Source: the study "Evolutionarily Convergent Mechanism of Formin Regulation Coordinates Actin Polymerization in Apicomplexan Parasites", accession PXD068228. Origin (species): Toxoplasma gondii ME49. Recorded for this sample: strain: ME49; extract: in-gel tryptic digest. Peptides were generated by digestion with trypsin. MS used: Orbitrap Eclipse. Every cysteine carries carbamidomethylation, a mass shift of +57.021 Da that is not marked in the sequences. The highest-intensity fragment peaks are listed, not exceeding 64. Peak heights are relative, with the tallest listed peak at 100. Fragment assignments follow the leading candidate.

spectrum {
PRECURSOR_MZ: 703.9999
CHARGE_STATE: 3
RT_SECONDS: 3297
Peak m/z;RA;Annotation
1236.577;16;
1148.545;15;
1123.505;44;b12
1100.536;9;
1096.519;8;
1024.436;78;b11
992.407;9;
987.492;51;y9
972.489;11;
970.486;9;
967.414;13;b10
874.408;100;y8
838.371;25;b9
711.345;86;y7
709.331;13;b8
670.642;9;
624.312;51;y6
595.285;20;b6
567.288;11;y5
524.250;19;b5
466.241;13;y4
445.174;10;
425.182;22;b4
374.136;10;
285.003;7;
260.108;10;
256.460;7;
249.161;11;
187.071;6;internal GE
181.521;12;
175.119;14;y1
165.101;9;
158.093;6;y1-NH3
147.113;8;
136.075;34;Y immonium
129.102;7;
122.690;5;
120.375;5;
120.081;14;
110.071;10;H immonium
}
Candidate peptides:
1. DTAHVAGGEEGVLYSGTGYAR	99%
Precursor error: +0.7 ppm; Backbone bonds with an ion: 14 of 20; Protein: Non-specific serine/threonine protein kinase (TGME49_268370, S8F440); Position in protein: 2155-2175; Protein's organism: Toxoplasma gondii; Neutral mass: 2108.978 Da